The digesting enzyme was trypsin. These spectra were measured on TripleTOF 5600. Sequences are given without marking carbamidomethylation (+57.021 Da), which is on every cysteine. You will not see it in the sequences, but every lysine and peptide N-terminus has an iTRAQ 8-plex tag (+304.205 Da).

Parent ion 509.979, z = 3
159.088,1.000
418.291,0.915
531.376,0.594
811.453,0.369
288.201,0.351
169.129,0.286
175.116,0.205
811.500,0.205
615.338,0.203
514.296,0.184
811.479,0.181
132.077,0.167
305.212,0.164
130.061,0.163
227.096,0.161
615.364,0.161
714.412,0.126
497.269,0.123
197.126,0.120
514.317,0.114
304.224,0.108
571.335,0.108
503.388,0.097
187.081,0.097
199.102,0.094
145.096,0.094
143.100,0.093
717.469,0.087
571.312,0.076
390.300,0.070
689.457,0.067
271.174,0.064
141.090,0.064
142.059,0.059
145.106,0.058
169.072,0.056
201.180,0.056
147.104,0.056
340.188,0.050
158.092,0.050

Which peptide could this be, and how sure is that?
ILWPVTPEIR 99%

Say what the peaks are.
y1	175.116
y2	288.201
y4	514.296
y5	615.338
y6	714.412
y7	811.479
b1	418.291
b2	531.376
b3	717.469
y1-NH3	158.092
y2-NH3	271.174
y4-NH3	497.269
a1	390.300
a2	503.388
a3	689.457
int PV	197.126
imm(W)	159.088
cleaved tag	305.212

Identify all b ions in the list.
b1, b2 and b3.

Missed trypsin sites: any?
There are none.

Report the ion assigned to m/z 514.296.
m/z 514.296 is assigned as y4, that is, the last 4 residues (PEIR), charge 1+.